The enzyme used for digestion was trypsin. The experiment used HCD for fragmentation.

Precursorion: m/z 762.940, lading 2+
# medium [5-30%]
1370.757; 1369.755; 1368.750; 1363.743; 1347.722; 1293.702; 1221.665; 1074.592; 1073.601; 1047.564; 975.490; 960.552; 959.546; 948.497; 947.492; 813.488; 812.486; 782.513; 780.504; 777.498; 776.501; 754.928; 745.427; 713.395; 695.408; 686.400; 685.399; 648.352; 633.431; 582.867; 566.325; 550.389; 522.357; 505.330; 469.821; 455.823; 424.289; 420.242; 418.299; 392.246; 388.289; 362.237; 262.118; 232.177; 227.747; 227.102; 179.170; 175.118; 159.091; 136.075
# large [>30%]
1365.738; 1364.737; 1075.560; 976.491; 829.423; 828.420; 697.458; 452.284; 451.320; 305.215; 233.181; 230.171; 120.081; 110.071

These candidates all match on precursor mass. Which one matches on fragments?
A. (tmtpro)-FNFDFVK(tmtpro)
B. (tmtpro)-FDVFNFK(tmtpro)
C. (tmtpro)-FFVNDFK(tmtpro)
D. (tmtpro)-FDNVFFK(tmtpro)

A, sequence (tmtpro)-FNFDFVK(tmtpro).

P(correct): 99%
Peak assignments: [(451.320, "y1"), (550.389, "y2"), (697.458, "y3"), (812.486, "y4"), (959.546, "y5"), (1073.601, "y6"), (452.284, "b1"), (566.325, "b2"), (713.395, "b3"), (828.420, "b4"), (975.490, "b5"), (424.289, "a1"), (685.399, "a3"), (947.492, "a5"), (120.081, "imm(F)"), (305.215, "tag ion"), (948.497, "a5 M+1")]